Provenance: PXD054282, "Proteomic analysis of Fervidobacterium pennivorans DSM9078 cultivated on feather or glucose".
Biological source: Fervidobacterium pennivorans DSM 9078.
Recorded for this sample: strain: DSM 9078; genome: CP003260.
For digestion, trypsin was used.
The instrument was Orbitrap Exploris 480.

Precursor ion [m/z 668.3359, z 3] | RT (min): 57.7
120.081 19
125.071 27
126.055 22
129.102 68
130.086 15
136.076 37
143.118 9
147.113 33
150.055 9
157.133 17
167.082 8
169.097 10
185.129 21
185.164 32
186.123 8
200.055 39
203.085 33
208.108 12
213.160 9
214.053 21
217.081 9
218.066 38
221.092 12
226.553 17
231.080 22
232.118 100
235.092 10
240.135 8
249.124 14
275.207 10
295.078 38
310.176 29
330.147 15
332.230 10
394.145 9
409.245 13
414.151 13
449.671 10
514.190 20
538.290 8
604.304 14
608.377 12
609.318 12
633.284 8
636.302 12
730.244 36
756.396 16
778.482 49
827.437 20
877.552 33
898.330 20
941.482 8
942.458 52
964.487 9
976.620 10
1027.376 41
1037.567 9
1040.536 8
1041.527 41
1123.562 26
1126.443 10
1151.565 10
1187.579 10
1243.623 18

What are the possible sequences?
C(cam)SHETDPAEVVGIYIGKK
Posterior probability: 0.99
Competing matches: -

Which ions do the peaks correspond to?
129.102 = y1-H2O | 778.482 = y7 | 1027.376 = b9 | 136.076 = Y immonium | 730.244 = b6 | 147.113 = y1 | 877.552 = y8 | 514.190 = b9++ | 898.330 = b8 | 130.086 = y1-NH3 | 414.151 = b7++ | 608.377 = y5 | 1126.443 = b10 | 976.620 = y9 | 449.671 = b8++ | 275.207 = y2 | 332.230 = y3

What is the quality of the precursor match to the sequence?
m/z calculated: 668.3349. Resulting error: +1.4 ppm.

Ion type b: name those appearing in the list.
b6, b7, b8, b9 and b10.

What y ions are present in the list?
y1, y2, y3, y5, y7, y8 and y9.